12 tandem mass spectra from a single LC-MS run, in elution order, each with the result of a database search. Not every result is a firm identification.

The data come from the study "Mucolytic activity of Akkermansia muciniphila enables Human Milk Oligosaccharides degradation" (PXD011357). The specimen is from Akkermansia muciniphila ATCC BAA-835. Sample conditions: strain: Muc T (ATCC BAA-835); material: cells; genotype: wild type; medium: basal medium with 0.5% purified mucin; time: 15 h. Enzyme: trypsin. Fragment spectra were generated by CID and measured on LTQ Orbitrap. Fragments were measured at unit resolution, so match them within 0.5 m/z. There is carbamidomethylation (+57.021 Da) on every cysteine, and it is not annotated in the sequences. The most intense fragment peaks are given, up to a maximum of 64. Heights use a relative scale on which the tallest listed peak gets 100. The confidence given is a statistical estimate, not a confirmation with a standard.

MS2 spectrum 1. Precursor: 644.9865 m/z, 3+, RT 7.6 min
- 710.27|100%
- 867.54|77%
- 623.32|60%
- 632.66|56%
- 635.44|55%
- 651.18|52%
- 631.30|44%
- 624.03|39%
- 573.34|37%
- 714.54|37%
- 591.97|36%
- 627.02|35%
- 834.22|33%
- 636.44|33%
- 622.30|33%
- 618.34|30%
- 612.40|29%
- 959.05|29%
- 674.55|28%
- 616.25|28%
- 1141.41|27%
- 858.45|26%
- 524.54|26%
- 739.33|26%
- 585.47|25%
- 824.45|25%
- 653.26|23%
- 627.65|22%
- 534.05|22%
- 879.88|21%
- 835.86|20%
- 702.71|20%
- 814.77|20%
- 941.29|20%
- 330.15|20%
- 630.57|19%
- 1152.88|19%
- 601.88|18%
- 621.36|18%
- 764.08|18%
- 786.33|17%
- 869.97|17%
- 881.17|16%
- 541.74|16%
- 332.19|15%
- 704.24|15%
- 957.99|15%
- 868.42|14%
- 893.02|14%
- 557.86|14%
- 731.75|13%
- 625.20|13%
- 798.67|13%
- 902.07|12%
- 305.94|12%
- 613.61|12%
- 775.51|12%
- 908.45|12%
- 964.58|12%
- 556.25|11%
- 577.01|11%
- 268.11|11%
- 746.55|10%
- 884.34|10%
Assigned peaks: none made
Possible peptides: unassigned

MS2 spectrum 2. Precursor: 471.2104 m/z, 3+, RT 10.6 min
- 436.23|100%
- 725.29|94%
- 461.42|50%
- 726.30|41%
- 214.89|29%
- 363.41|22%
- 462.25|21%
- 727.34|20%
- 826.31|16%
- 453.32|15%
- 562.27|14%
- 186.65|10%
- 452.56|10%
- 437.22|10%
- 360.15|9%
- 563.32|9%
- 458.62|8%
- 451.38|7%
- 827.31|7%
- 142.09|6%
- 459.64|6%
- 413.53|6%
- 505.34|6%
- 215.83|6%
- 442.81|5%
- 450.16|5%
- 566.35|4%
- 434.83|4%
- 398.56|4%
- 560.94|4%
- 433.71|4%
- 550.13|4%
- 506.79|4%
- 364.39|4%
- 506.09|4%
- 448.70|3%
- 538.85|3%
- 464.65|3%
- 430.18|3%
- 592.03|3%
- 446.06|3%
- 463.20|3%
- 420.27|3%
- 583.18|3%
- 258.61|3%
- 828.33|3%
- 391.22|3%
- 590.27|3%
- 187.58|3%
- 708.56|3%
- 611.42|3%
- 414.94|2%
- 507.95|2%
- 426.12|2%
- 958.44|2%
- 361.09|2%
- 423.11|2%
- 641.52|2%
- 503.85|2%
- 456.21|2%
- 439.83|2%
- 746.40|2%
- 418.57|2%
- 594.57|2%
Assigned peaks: none made
Possible peptides: no confident match

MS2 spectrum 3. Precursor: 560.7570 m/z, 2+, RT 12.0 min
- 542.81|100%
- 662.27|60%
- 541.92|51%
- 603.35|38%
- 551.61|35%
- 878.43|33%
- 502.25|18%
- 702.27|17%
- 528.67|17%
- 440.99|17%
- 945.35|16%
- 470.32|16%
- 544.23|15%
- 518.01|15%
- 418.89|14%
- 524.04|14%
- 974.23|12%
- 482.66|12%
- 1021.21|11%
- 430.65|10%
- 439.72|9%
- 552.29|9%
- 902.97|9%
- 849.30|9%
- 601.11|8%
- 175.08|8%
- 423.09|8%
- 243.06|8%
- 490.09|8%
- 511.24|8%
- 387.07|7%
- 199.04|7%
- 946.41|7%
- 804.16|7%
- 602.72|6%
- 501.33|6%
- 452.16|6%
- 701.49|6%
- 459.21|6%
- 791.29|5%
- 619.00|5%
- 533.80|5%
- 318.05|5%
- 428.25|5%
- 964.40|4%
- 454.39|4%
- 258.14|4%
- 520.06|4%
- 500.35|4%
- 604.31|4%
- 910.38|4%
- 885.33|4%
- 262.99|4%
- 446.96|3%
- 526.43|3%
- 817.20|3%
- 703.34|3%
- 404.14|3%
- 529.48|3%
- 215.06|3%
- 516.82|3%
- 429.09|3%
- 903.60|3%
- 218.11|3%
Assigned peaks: 175.08 y1+; 662.27 y5+; 791.29 y6+; 878.43 y7+; 439.72 y7++; 243.06 b2+; 459.21 b4+; 817.20 b7+; 544.23 y4-NH3+; 430.65 y7-H2O++; 215.06 a2+; 551.61 prec-H2O++
Possible peptides:
#1 ELSETPCER, outside chance

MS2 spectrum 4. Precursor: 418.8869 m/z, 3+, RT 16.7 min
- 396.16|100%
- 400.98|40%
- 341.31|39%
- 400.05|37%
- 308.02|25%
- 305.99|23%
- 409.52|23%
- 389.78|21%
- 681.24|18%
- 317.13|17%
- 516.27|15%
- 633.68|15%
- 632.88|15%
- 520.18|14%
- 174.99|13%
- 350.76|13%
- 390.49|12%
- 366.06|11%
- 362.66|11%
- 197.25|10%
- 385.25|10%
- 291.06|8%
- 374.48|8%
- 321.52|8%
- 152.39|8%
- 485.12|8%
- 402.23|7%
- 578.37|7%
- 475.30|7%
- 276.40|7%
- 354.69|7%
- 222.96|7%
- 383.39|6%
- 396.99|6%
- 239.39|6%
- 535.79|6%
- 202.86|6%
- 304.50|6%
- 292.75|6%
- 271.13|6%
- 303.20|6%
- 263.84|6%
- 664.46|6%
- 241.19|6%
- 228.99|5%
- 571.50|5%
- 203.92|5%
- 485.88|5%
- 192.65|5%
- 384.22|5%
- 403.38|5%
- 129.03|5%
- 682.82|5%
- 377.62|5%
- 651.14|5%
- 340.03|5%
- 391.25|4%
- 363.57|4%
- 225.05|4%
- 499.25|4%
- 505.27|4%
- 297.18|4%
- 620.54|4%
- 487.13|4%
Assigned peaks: none made
Possible peptides: unknown

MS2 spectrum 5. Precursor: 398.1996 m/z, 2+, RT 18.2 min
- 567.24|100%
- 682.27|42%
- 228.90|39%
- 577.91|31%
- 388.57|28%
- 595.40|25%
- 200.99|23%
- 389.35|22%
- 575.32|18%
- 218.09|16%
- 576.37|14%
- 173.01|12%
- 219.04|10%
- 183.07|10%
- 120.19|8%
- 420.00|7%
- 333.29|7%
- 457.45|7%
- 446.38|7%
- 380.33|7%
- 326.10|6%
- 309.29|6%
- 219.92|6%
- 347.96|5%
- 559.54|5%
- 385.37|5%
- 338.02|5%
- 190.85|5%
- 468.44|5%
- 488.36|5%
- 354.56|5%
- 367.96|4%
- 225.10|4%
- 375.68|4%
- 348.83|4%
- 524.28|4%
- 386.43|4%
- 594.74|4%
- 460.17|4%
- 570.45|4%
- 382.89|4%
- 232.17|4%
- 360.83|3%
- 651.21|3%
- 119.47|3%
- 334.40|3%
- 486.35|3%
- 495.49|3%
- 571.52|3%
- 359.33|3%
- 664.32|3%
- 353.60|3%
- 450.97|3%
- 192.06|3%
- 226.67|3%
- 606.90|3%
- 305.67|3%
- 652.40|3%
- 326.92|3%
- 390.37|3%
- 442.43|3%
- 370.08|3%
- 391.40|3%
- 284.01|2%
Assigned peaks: 218.09 y2+; 567.24 y5+; 682.27 y6+; 228.90 b2+; 577.91 b5+; 664.32 y6-H2O+; 200.99 a2+ or y2-NH3+
Possible peptides:
#1 IDFSDAK, favoured

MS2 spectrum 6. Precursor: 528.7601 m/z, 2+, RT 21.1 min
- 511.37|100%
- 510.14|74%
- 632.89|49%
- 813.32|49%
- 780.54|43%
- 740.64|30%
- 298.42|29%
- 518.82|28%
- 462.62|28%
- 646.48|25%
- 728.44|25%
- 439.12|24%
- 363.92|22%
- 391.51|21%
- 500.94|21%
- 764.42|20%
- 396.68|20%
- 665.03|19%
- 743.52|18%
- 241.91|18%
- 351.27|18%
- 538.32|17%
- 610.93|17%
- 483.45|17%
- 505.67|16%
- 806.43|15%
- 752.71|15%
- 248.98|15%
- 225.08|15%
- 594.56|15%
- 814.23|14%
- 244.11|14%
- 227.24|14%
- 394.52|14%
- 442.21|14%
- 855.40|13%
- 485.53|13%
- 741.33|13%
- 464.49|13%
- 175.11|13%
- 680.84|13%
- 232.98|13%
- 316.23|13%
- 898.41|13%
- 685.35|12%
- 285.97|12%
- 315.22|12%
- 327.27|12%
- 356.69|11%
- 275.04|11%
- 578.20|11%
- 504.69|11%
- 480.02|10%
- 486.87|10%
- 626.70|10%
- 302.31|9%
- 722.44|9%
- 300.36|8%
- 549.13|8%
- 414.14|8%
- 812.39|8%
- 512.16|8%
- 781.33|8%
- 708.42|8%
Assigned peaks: 175.11 y1+; 780.54 y7+; 764.42 b7-NH3+
Possible peptides:
#1 LYDANGFTR, probable

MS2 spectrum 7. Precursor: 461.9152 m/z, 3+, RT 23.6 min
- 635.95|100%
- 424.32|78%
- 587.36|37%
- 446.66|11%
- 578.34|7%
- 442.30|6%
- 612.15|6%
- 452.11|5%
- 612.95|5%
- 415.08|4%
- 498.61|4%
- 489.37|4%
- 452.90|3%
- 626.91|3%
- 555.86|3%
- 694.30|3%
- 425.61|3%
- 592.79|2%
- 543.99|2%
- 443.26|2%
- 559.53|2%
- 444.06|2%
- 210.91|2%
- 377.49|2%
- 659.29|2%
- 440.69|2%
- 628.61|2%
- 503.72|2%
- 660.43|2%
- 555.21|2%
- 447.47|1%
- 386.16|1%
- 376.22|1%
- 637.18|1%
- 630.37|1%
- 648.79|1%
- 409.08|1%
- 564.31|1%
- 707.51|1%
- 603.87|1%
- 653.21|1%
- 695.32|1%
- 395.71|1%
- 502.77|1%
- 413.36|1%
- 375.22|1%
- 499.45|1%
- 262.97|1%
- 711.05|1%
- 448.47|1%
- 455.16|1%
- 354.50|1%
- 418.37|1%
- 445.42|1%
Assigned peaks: none made
Possible peptides: no reliable match

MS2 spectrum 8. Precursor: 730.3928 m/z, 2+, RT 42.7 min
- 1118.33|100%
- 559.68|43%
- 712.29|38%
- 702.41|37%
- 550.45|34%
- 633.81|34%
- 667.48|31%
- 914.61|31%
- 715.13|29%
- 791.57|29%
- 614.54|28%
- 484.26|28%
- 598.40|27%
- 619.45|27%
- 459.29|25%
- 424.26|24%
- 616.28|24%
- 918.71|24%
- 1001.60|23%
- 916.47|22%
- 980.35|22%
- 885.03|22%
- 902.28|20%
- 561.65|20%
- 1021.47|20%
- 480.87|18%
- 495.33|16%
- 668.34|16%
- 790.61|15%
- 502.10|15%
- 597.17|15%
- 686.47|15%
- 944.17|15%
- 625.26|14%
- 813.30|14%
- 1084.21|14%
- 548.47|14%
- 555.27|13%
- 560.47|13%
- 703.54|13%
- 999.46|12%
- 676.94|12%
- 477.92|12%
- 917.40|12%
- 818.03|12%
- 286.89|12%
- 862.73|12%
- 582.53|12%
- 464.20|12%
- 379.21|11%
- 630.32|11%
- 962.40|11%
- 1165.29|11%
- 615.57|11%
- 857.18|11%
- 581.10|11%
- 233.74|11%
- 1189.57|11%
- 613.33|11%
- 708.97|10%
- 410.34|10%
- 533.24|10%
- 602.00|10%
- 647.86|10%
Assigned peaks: none made
Possible peptides: no confident match

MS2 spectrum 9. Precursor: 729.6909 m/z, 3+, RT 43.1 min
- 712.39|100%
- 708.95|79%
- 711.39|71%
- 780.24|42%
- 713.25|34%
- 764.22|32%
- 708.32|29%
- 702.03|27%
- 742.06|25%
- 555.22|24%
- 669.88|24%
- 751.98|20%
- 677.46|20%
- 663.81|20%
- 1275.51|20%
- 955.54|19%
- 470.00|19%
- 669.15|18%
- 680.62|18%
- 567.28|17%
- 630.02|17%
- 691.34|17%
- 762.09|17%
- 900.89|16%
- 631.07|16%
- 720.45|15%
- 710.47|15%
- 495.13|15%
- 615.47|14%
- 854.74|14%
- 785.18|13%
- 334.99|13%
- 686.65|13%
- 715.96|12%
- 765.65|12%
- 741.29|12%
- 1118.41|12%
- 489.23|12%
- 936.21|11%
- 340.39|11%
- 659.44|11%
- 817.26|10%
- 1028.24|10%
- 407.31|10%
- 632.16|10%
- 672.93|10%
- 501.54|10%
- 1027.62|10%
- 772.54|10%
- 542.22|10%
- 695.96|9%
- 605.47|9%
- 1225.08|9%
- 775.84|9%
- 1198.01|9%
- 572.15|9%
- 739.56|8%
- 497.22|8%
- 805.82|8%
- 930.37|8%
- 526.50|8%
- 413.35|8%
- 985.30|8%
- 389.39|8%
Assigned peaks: none made
Possible peptides: unidentified

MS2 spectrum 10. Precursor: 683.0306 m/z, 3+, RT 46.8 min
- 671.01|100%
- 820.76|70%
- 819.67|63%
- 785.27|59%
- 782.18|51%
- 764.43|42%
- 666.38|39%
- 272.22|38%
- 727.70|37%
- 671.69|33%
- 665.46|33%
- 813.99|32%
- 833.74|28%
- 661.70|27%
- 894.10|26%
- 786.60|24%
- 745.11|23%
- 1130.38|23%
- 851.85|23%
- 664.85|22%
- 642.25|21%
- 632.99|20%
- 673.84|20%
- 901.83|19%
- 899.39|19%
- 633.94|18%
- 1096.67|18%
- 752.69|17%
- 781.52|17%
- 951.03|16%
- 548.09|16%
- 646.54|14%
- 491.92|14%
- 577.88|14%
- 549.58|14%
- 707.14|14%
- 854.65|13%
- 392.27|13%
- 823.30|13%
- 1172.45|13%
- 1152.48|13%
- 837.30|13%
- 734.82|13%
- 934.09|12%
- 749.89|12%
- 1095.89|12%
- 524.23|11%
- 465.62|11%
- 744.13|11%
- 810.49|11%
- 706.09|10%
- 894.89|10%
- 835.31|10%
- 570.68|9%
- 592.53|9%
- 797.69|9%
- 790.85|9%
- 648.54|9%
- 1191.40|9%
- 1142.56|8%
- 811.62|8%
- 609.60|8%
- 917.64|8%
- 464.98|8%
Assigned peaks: 764.43 y8+; 491.92 b9++; 642.25 b12++; 671.01 b13++; 749.89 b15++; 785.27 b16++; 820.76 b17++; 951.03 b19++
Possible peptides:
#1 GLHEFGVELISTGGTAAFLK, favoured

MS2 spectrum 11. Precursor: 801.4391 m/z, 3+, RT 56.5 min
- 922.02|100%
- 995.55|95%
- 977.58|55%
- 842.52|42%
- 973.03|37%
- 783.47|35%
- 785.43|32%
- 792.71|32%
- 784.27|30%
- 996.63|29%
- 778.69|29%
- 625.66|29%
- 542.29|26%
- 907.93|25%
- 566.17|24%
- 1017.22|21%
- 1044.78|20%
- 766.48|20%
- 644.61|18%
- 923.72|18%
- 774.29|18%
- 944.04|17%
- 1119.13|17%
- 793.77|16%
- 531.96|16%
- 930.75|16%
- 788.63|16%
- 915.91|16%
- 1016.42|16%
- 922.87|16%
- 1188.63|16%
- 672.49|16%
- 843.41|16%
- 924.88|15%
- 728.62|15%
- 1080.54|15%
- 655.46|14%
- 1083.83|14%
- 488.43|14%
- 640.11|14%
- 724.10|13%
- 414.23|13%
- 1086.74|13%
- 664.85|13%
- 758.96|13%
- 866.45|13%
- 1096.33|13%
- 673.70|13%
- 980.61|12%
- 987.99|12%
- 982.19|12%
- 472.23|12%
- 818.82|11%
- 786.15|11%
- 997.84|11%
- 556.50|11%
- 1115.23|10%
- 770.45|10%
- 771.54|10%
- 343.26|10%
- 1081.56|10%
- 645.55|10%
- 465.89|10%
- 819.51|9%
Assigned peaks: 785.43 y14++; 922.02 y16++; 995.55 y17++; 866.45 b16++; 766.48 y6-H2O+; 542.29 b5-H2O+ or y9++; 1080.54 y19++ or b19++
Possible peptides:
#1 ELGLFCIDESVGQGLILWKPK, uncertain

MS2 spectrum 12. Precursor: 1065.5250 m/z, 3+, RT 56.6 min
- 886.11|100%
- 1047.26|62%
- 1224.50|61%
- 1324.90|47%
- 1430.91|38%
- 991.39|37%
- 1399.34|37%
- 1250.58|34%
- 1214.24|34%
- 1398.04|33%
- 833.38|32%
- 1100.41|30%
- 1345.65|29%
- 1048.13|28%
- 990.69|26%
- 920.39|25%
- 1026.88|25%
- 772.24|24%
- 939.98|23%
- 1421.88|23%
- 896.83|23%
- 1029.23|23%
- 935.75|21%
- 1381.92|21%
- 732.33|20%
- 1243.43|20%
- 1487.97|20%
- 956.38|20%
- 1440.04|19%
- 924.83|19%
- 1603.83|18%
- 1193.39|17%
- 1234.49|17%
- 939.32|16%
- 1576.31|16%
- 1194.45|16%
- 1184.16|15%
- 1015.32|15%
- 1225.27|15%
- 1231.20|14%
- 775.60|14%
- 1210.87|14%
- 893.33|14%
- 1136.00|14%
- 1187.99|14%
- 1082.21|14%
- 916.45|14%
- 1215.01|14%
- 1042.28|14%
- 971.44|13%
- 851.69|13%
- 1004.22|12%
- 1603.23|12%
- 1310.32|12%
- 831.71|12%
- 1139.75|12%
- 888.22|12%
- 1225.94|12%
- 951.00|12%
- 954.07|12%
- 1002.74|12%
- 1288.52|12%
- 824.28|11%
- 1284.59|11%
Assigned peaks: 916.45 y9+; 1100.41 y11+; 1214.24 y12+; 1345.65 y13+; 924.83 y18++; 991.39 b18++; 1139.75 b21++; 1324.90 b25++; 1231.20 y24++ or b23-H2O++
Possible peptides:
#1 LFTEENPDAAEEGFLSVMNPSSLAVITNAK, uncertain
#2 LFTEENPDAAEEGFLSVMNPGSLTVITNAK, outside chance
More than one peptide fits the precursor and some of the fragments.